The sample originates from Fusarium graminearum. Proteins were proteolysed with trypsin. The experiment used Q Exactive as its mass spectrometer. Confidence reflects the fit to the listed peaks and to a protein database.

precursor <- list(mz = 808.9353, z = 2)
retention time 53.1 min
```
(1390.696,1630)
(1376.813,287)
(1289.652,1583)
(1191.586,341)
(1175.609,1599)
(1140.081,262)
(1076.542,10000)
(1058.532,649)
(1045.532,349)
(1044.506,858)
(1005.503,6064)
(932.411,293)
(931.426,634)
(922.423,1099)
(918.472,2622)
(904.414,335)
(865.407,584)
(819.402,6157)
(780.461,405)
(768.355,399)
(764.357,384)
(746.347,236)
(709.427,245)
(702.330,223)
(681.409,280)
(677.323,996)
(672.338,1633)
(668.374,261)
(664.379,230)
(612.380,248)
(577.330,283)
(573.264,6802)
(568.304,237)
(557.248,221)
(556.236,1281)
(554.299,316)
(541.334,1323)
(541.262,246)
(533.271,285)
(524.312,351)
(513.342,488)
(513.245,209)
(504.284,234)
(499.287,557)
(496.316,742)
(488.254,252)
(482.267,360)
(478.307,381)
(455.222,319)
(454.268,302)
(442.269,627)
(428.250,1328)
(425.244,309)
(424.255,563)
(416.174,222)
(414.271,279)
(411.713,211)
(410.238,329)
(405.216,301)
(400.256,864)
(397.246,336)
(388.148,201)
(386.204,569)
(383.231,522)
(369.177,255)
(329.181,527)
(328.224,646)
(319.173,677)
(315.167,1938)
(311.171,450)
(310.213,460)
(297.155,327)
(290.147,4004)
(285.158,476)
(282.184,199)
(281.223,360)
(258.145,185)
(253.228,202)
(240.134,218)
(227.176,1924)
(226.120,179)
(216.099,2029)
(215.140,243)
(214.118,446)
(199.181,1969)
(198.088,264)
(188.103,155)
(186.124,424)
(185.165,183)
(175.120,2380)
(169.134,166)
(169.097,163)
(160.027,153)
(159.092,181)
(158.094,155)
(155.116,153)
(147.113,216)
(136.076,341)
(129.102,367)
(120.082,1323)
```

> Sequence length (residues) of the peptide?
Number of residues: 15.

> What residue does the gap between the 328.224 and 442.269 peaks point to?
The difference is 114.045, which corresponds to asparagine (N), residue mass 114.043.

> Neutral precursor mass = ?
A neutral mass of 1615.856 Da follows from (m/z − 1.00728) × 2.

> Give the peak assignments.
1076.54	y10
573.26	y5
819.40	y7
1005.50	y9
290.15	y2
918.47	y8
175.12	y1
216.10	TN internal
199.18	a2
315.17	TNV internal
227.18	b2
672.34	y6
1390.70	y13
1175.61	y11
1289.65	y12
428.25	LTNV internal
120.08	Imm-F
541.33	b5
556.24	y5-NH3
1058.53	y10-H2O
328.22	b3
442.27	b4
386.20	TNVA internal
424.26	b4-H2O
329.18	LTN internal
513.34	a5
285.16	NVA internal
310.21	b3-H2O
311.17	LTN-H2O internal
214.12	NV internal
186.12	NV-CO internal
780.46	b8-H2O
524.31	b5-NH3
297.16	TNV-H2O internal
425.24	b4-NH3
405.22	ASVF internal
414.27	a4
198.09	TN-H2O internal
215.14	LT internal
240.13	VAS-H2O internal
388.15	y3-NH3
258.15	VAS internal
169.10	PA internal
158.09	y1-NH3
188.10	TN-CO internal

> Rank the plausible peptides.
ILTNVASVFVPADDR - very high, 99%
Likely interfering peptide: TEEHVTAYLFAELGTSGSVDGSR (3+, m/z 809.39): y3 319.17, y5 533.27, y7 677.32, y8 764.36, b7 768.36, y9 865.41, y10 922.42, b9 1044.51